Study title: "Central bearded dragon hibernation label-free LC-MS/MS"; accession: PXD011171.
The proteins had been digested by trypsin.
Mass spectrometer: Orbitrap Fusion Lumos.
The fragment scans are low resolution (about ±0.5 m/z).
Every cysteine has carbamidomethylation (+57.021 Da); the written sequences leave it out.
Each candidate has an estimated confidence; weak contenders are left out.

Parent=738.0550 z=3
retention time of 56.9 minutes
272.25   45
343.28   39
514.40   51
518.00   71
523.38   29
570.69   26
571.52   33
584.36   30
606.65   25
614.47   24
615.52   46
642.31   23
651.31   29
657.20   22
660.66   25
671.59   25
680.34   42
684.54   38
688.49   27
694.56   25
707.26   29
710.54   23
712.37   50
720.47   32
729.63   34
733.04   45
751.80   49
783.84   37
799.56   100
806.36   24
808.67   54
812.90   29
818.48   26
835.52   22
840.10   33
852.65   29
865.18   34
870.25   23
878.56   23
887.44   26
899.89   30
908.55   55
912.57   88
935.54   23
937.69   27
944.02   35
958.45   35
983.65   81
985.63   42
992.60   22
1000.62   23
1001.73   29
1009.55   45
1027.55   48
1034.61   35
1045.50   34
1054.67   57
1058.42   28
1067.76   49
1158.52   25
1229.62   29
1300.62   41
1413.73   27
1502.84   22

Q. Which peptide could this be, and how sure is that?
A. CIRDVDQASLAAISQQLAPR (99%)

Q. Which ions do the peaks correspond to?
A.
| m/z | ion |
|---|---|
| 272.25 | y2 |
| 343.28 | y3 |
| 523.38 | b9^2+ |
| 584.36 | y5 |
| 615.52 | b11^2+ |
| 651.31 | b12^2+ |
| 707.26 | b13^2+ |
| 712.37 | y6 |
| 799.56 | y7 |
| 887.44 | b7 |
| 912.57 | y8 |
| 935.54 | b17^2+ |
| 958.45 | b8 |
| 983.65 | y9 |
| 1027.55 | b9-H2O |
| 1045.50 | b9 |
| 1054.67 | y10 |
| 1158.52 | b10 |
| 1229.62 | b11 |
| 1300.62 | b12 |
| 1413.73 | b13 |

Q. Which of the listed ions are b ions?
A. b7, b8, b9, b10, b11, b12, b13 and b17.